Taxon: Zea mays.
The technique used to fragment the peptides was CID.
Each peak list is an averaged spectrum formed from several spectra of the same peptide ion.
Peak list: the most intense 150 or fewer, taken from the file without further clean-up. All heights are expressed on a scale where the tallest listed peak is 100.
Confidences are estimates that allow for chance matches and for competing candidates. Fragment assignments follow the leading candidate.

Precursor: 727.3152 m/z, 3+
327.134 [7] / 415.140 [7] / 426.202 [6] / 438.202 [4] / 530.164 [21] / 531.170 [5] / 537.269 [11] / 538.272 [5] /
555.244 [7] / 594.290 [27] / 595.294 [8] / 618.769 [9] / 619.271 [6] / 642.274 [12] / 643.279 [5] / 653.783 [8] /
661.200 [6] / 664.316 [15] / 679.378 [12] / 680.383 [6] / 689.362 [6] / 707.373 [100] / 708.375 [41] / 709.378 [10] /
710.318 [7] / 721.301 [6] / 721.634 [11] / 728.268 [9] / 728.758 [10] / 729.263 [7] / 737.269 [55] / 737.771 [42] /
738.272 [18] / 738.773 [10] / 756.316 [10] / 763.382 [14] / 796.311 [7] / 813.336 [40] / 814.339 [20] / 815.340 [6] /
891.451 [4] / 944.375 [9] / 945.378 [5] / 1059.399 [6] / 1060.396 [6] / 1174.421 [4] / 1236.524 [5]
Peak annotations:
b_8 707.373
y_14(2+) 737.269
y_14(2+) iso1 737.771
b_8 iso1 708.375
y_8 813.336
b_7 594.290
internal PSDDD 530.164
y_8 iso1 814.339
y_14(2+) iso2 738.272
y_6 642.274
a_8 679.378
p-NH3(3+) 721.634
b_6 537.269
b_8 iso2 709.378
y_7 756.316
y_14(2+) iso3 738.773
y_9 944.375
b_13(2+) 618.769
b_7 iso1 595.294
internal PSDD 415.140
y_5 555.244
y_8-NH3 796.311
y_3 327.134
p-H2O(3+) 721.301
b_8-H2O 689.362
internal PSDDDM 661.200
y_8 iso2 815.340
y_4 426.202
a_8 iso1 680.383
b_13(2+) iso1 619.271
y_10 iso1 1060.396
y_10 1059.399
b_13 1236.524
internal PSDDD iso1 531.170
b_6 iso1 538.272
y_6 iso1 643.279
y_9 iso1 945.378
b_5 438.202
b_10 891.451
y_11 1174.421
Call: AHGTAVGLPSDDDMGNSEVGHN
Conf.: 99%
Molecular formula: C87H134N28O36S
Monoisotopic mass: 2178.9236 Da
Intensity explained: 89%
Backbone bonds with an ion: 14 of 21
From protein: 2,3-bisphosphoglycerate-independent phosphoglycerate mutase (P30792)
Species: Zea mays